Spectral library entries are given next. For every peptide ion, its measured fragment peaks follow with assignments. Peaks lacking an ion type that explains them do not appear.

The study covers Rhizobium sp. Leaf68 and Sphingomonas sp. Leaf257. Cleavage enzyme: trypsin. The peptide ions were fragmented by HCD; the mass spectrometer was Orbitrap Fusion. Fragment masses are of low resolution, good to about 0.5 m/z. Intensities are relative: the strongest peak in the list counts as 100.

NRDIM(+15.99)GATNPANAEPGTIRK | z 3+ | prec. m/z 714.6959
```
387.61 Th, 8 = b7++
438.36 Th, 9 = b8++
493.30 Th, 9 = y9++
577.42 Th, 33 = y11++
579.33 Th, 8 = b11++
636.38 Th, 7 = b12++
646.31 Th, 9 = b5
671.51 Th, 100 = y6
703.31 Th, 7 = b6
709.06 Th, 14 = parent-H2O+++
774.36 Th, 11 = b7
800.46 Th, 19 = y7
871.42 Th, 12 = y8
872.54 Th, 6 = y8 13C
875.47 Th, 9 = b8
985.52 Th, 26 = y9
986.59 Th, 12 = y9 13C
989.42 Th, 42 = b9
990.42 Th, 9 = b9 13C
```
P(correct): 99%

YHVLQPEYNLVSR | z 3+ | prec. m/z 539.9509
```
136.13 Th, 47 = immonium Y
175.15 Th, 18 = y1
245.14 Th, 6 = y2-NH3
262.17 Th, 22 = y2
301.14 Th, 53 = b2
321.25 Th, 10 = b5++
344.22 Th, 6 = y3-NH3
361.23 Th, 63 = y3
362.21 Th, 4 = y3 13C
369.76 Th, 11 = b6++
400.27 Th, 71 = b3
401.25 Th, 9 = b3 13C
474.37 Th, 40 = y4
475.32 Th, 4 = y4 13C
480.44 Th, 18 = y8-H2O++
489.38 Th, 37 = y8++
513.33 Th, 30 = b4
514.27 Th, 6 = b4 13C
571.34 Th, 11 = y5-NH3
588.35 Th, 70 = y5
589.31 Th, 14 = y5 13C
613.37 Th, 13 = a5
624.32 Th, 5 = b5-NH3
641.36 Th, 88 = b5
642.38 Th, 16 = b5 13C
734.40 Th, 15 = y6-NH3
751.45 Th, 100 = y6
752.41 Th, 22 = y6 13C
862.46 Th, 6 = y7-H2O
867.44 Th, 14 = b7
880.51 Th, 13 = y7
977.51 Th, 14 = y8
978.47 Th, 4 = y8 13C
```
P(correct): 99%